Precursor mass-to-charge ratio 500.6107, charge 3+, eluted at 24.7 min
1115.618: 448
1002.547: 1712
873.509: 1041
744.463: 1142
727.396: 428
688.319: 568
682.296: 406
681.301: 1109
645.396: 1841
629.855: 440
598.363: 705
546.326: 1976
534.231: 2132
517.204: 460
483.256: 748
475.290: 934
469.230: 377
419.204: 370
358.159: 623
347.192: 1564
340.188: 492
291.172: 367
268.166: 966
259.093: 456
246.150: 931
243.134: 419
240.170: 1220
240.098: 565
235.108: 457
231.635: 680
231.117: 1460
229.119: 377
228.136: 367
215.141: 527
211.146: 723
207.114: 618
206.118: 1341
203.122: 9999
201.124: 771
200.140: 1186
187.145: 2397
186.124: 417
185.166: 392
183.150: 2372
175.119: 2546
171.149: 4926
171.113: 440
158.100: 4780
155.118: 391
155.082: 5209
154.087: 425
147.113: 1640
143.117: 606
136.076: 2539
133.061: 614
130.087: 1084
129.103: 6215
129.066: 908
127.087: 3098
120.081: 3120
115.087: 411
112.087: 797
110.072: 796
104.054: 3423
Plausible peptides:
  MVGPIEEVVAKAEK | 99%
Chemical formula: C66H114N16O21S | Mass error: +2.5 ppm | Explained intensity: 40% | Bonds covered: 10 of 13 | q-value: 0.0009 | Peptide ends: one end was not made by the enzyme
Ions assigned: 147.113 [y1] | 347.192 [y3] | 475.290 [y4] | 546.326 [y5] | 645.396 [y6] | 744.463 [y7] | 873.509 [y8] | 1002.547 [y9] | 1115.618 [y10] | 231.117 [b2] | 129.103 [y1-18] | 130.087 [y1-17] | 203.122 [a2] | 268.166 [internal GPI] | 340.188 [internal PIE] | 358.159 [internal EEV] | 469.230 [internal PIEE] | 104.054 [Imm-M]

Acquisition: This sample is of Nitrospira moscoviensis origin. Sample conditions: strain: M-1; genome: NZ_CP011801.1; material: cells; medium: NOB mineral salts medium with nitrite; setting: membrane bioreactor, steady state; extract: membrane protein fraction (DDM solubilised). Digested with trypsin. The instrument used was Q Exactive.